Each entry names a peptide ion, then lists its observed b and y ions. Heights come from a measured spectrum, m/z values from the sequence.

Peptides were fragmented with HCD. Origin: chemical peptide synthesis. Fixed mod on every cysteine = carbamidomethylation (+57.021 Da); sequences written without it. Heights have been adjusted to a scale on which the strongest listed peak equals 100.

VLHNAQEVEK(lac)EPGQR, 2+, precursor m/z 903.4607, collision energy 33
- picco 1593.762 int. 7 "y13"
- picco 1456.703 int. 73 "y12"
- picco 1349.670 int. 7 "b11"
- picco 1342.660 int. 62 "y11"
- picco 1271.623 int. 37 "y10"
- picco 1220.627 int. 3 "b10"
- picco 1143.564 int. 38 "y9"
- picco 1020.511 int. 6 "b9"
- picco 1014.521 int. 36 "y8"
- picco 915.453 int. 33 "y7"
- picco 891.468 int. 9 "b8"
- picco 853.926 int. 3 "y14(2+)"
- picco 797.384 int. 49 "y13(2+)"
- picco 792.400 int. 15 "b7"
- picco 786.410 int. 29 "y6"
- picco 663.357 int. 9 "b6"
- picco 586.294 int. 20 "y5"
- picco 535.299 int. 19 "b5"
- picco 464.262 int. 21 "b4"
- picco 457.252 int. 100 "y4"
- picco 360.199 int. 5 "y3"
- picco 350.219 int. 72 "b3"
- picco 303.178 int. 3 "y2"
- picco 213.160 int. 2 "b2"
- picco 175.119 int. 18 "y1"

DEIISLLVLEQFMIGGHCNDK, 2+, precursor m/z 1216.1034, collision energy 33
- picco 1531.808 int. 44 "b13"
- picco 673.272 int. 70 "y5"
- picco 358.161 int. 78 "b3"
- picco 245.077 int. 100 "b2"

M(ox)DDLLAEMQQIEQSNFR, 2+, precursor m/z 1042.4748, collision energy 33
- picco 893.448 int. 19 "y7"
- picco 780.363 int. 30 "y6"
- picco 651.321 int. 30 "y5"
- picco 491.181 int. 45 "b4"
- picco 378.097 int. 100 "b3"
- picco 263.070 int. 52 "b2"
- picco 175.119 int. 85 "y1"

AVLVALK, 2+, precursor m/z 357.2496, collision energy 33
- picco 642.455 int. 3 "y6"
- picco 543.386 int. 50 "y5"
- picco 430.302 int. 39 "y4"
- picco 383.265 int. 3 "b4"
- picco 331.234 int. 74 "y3"
- picco 284.197 int. 100 "b3"
- picco 272.197 int. 1 "y5(2+)"
- picco 260.197 int. 55 "y2"
- picco 171.113 int. 54 "b2"
- picco 147.113 int. 69 "y1"

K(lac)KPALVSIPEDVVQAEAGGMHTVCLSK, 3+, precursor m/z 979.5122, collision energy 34
- picco 1250.699 int. 19 "b11"
- picco 1089.518 int. 31 "y10"
- picco 909.577 int. 56 "b8"
- picco 796.493 int. 13 "b7"
- picco 709.461 int. 14 "b6"
- picco 329.218 int. 100 "b2"
- picco 234.145 int. 24 "y2"
- picco 147.113 int. 26 "y1"

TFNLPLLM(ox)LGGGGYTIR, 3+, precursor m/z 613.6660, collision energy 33
- picco 1363.740 int. 3 "y13"
- picco 1266.688 int. 2 "y12"
- picco 1153.603 int. 5 "y11"
- picco 1040.519 int. 8 "y10"
- picco 946.507 int. 5 "b8"
- picco 893.484 int. 52 "y9"
- picco 799.471 int. 9 "b7"
- picco 780.400 int. 100 "y8"
- picco 738.916 int. 1 "y14(2+)"
- picco 723.378 int. 35 "y7"
- picco 686.387 int. 12 "b6"
- picco 682.374 int. 13 "y13(2+)"
- picco 666.357 int. 11 "y6"
- picco 609.336 int. 7 "y5"
- picco 573.303 int. 5 "b5"
- picco 552.314 int. 3 "y4"
- picco 520.763 int. 2 "y10(2+)"
- picco 476.250 int. 10 "b4"
- picco 389.251 int. 6 "y3"
- picco 363.166 int. 22 "b3"
- picco 288.203 int. 3 "y2"
- picco 249.123 int. 19 "b2"
- picco 175.119 int. 10 "y1"

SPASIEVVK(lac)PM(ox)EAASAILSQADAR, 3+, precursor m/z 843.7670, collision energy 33
- picco 1546.753 int. 9 "y15"
- picco 1302.665 int. 22 "y13"
- picco 1173.622 int. 34 "y12"
- picco 1102.585 int. 61 "y11"
- picco 1031.548 int. 87 "y10"
- picco 983.541 int. 77 "b9"
- picco 944.516 int. 45 "y9"
- picco 873.938 int. 3 "y16(2+)"
- picco 873.479 int. 71 "y8"
- picco 783.425 int. 56 "b8"
- picco 773.880 int. 21 "y15(2+)"
- picco 760.395 int. 100 "y7"
- picco 749.877 int. 4 "b14(2+)"
- picco 714.358 int. 16 "b13(2+)"
- picco 684.356 int. 44 "b7"
- picco 678.839 int. 11 "b12(2+)"
- picco 647.311 int. 92 "y6"
- picco 614.318 int. 6 "b11(2+)"
- picco 585.288 int. 32 "b6"
- picco 560.279 int. 25 "y5"
- picco 540.800 int. 10 "b10(2+)"
- picco 492.274 int. 15 "b9(2+)"
- picco 456.245 int. 13 "b5"
- picco 432.220 int. 12 "y4"
- picco 361.183 int. 11 "y3"
- picco 343.161 int. 11 "b4"
- picco 256.129 int. 18 "b3"
- picco 246.156 int. 62 "y2"
- picco 185.092 int. 9 "b2"
- picco 181.095 int. 6 "y3(2+)"
- picco 175.119 int. 32 "y1"